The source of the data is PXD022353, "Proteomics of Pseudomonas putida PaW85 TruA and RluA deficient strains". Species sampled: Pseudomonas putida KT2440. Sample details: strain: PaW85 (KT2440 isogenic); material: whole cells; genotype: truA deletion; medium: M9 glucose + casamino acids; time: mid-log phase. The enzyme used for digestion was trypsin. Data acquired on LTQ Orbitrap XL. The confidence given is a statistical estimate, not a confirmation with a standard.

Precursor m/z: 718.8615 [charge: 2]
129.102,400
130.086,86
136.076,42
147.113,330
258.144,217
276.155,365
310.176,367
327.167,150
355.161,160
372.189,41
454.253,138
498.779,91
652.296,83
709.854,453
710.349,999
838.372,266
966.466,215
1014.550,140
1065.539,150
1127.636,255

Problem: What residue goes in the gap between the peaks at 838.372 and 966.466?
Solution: Gap: 128.094 | Match: lysine (K) | Residue mass: 128.095

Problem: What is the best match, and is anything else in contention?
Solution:
1) QSGVVKWFNDEK, 0.99

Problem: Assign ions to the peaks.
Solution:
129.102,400 y1-H2O
130.086,86 y1-NH3
136.076,42 ?
147.113,330 y1
258.144,217 y2-H2O
276.155,365 y2
310.176,367 ?
327.167,150 ?
355.161,160 b4-NH3
372.189,41 b4
454.253,138 ?
498.779,91 ?
652.296,83 y5
709.854,453 prec-H2O^2
710.349,999 prec-NH3^2
838.372,266 y6
966.466,215 y7
1014.550,140 ?
1065.539,150 y8
1127.636,255 ?

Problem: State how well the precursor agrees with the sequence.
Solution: Expected m/z 718.8621; deviation -0.8 ppm.

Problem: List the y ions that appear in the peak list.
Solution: y1, y2, y5, y6, y7 and y8.

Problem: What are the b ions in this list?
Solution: b4.